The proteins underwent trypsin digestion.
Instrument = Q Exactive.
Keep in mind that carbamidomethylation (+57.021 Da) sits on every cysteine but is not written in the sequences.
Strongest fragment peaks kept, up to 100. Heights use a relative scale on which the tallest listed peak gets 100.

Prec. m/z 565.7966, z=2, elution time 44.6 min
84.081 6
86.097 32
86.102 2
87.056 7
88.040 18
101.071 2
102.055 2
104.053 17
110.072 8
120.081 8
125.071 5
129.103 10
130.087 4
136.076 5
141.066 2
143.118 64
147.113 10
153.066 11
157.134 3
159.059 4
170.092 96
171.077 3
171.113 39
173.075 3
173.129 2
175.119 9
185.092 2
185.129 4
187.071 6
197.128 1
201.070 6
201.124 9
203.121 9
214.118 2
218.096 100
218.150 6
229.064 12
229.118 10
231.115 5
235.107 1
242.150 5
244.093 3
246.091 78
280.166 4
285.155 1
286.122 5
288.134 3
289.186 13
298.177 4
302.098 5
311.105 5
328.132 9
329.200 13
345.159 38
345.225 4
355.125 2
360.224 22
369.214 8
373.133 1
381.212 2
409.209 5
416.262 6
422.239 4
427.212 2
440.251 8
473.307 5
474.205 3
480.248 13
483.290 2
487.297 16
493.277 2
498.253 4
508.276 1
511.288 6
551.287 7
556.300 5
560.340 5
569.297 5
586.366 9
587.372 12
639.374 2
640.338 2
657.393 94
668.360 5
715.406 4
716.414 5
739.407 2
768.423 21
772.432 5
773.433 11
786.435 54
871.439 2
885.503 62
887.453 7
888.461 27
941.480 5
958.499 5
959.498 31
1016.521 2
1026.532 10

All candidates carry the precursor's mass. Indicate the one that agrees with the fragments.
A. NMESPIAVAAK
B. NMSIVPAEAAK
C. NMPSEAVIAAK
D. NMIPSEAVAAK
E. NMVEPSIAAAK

E.

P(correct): 0.99
What each peak is: 147.11 -> y1; 218.15 -> y2; 289.19 -> y3; 360.22 -> y4; 473.31 -> y5; 560.34 -> y6; 657.39 -> y7; 329.20 -> y7(2+); 786.44 -> y8; 885.50 -> y9; 246.09 -> b2; 345.16 -> b3; 474.21 -> b4; 129.10 -> y1-H2O; 130.09 -> y1-NH3; 201.12 -> y2-NH3; 768.42 -> y8-H2O; 229.06 -> b2-NH3; 328.13 -> b3-NH3; 87.06 -> a1; 218.10 -> a2; 157.13 -> int. IA-CO; 185.09 -> int. PS; 185.13 -> int. IA; 203.12 -> int. MV-CO; 214.12 -> int. AAA; 229.12 -> int. VE; 231.12 -> int. MV; 280.17 -> int. PSI-H2O; 298.18 -> int. PSI; 369.21 -> int. PSIA; 440.25 -> int. PSIAA; 511.29 -> int. PSIAAA; 84.08 -> immonium K-NH3; 86.10 -> immonium L/I; 102.06 -> immonium E; 104.05 -> immonium M